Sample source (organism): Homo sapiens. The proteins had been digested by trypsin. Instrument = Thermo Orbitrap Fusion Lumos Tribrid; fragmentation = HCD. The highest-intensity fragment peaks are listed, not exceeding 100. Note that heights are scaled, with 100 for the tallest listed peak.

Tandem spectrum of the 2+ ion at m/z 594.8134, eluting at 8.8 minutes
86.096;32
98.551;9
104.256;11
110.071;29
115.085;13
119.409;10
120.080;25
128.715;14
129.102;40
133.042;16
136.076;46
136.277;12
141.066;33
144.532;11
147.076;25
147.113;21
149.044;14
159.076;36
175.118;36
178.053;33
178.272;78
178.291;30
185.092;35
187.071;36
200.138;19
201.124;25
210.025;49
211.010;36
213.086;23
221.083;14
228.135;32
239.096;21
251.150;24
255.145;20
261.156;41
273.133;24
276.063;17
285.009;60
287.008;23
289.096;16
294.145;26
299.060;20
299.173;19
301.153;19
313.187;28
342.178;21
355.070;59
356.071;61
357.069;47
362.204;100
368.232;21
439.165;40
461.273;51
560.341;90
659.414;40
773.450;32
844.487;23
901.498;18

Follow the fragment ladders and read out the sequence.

Neutral mass 1187.612 Da (precursor m/z 594.8134, 2+).

y fragments, read from the C-terminus, starting with one water and one proton (19.018):
y1 147.113: +128.095 = K
y? 261.156: +114.043 = maybe N, or G + G
y? 362.204: +101.048 = T
y? 461.273: +99.069 = V
y? 560.341: +99.068 = V
y? 659.414: +99.073 = V
y? 773.450: +114.036 = N
y? 844.487: +71.037 = A
Last y ion to MH+: 344.13 = an unassigned stretch

These singly charged ions give only part of the sequence: {344.13}ANVVVT{114.043}K.

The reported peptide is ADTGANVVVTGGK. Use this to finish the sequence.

- ADTG: calculated 344.133, observed 344.13
- GG: calculated 114.043, observed 114.043
Its calculated mass is 1187.615 Da, and the precursor gives 1187.612.

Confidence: almost certain
Interpreted peaks:
m/z 129.102: y1-18
m/z 147.113: y1
m/z 159.076: a2
m/z 187.071: b2
m/z 261.156: y3
m/z 313.187: internal NVV
m/z 342.178: internal GANV
m/z 362.204: y4
m/z 461.273: y5
m/z 560.341: y6
m/z 659.414: y7
m/z 773.450: y8
m/z 844.487: y9